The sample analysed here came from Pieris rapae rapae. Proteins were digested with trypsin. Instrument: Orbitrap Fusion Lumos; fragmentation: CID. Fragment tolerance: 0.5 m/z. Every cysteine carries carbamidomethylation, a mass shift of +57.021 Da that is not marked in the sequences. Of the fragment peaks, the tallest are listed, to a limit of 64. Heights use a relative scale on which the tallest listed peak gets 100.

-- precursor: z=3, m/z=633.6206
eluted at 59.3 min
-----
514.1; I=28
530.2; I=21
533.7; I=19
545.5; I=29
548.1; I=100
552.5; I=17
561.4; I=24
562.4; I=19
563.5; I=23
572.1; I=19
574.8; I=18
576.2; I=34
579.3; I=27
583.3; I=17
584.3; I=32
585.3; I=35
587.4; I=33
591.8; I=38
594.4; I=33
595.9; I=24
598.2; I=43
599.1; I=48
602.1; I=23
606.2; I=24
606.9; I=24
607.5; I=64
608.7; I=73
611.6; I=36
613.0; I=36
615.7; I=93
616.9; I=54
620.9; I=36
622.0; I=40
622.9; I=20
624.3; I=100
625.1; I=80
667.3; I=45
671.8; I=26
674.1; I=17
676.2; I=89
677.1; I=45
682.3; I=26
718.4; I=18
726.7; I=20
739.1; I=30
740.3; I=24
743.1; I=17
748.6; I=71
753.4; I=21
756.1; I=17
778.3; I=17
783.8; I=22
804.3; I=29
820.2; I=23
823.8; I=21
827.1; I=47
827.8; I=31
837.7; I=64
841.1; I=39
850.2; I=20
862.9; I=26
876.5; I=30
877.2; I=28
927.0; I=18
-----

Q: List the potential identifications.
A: FADLTPEEQEQM[Oxidation]M[Oxidation]GLK (almost certain, 98%)

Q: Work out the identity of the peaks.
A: 563.5: y9 2+, 676.2: y11 2+, 726.7: y12 2+, 841.1: y14 2+, 876.5: y15 2+, 548.1: b5, 530.2: b5-H2O